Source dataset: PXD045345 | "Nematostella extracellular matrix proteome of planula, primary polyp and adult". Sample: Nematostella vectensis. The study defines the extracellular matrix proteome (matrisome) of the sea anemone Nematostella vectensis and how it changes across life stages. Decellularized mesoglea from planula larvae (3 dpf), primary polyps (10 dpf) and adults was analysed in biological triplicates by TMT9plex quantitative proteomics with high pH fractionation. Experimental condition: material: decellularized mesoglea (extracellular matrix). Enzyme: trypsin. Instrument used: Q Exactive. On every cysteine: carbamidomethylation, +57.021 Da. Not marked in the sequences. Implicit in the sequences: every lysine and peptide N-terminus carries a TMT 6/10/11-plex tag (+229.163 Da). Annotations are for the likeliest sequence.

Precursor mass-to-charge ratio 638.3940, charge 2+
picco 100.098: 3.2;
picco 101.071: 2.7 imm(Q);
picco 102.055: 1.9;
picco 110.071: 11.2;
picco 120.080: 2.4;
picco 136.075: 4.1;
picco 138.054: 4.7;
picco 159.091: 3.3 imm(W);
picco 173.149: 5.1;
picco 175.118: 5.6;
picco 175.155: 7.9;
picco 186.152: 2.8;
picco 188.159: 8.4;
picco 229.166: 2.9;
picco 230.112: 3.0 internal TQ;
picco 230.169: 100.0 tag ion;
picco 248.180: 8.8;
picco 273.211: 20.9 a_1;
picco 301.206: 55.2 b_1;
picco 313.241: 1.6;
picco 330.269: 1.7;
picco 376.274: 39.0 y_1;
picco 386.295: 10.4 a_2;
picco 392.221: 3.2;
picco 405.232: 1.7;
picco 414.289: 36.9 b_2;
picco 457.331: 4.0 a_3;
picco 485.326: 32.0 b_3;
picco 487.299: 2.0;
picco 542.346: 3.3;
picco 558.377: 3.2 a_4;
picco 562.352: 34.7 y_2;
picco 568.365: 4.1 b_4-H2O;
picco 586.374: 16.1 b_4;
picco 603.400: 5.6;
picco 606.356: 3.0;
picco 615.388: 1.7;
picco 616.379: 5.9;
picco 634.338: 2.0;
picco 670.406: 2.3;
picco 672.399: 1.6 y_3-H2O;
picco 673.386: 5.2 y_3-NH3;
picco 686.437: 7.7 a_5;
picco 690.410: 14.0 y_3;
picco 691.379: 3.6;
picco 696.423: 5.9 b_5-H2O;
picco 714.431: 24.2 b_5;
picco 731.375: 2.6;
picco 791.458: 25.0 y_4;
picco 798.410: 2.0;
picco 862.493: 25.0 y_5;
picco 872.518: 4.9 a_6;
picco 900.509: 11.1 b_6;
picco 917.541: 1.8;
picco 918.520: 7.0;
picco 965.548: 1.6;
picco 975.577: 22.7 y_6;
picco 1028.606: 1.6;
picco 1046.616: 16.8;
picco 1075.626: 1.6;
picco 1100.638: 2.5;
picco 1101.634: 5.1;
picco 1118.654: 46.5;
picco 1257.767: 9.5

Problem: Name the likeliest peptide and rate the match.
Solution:
#1 ALATQWK: high, 99%

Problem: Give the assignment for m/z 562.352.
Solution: The m/z 562.352 peak is y_2, meaning the last 2 residues (WK), charge 1+.